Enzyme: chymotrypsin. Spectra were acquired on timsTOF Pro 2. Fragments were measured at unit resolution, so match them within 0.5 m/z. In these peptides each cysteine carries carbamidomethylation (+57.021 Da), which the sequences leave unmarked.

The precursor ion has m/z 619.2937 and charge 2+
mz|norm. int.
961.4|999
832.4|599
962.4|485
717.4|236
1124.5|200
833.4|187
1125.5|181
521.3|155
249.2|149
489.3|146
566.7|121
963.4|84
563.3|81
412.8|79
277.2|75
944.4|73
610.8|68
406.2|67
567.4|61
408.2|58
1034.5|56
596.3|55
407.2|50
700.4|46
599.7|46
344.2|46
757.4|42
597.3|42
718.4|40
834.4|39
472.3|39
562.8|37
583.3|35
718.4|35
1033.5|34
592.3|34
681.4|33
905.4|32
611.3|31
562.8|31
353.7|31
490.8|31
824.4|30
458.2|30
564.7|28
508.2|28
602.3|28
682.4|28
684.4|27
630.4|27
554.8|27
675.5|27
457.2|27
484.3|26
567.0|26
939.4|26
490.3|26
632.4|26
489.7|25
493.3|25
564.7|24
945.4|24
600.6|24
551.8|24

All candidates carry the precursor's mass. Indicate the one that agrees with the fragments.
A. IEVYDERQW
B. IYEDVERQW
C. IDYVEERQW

Best fit: B
Series b and y, matched ions: 5 for A, 11 for B and 6 for C.

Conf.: 0.99
Fragment assignments: 249.2 [a2]; 277.2 [b2]; 406.2 [b3]; 489.3 [y3]; 521.3 [b4]; 562.8 [y8++]; 592.3 [a5]; 602.3 [b5-H2O]; 700.4 [y5-NH3]; 717.4 [y5]; 718.4 [y5 isotope]; 832.4 [y6]; 833.4 [y6 isotope]; 905.4 [b7]; 944.4 [y7-NH3]; 945.4 [y7-NH3 isotope]; 961.4 [y7]; 962.4 [y7 isotope]; 1033.5 [b8]; 1124.5 [y8]; 1125.5 [y8 isotope]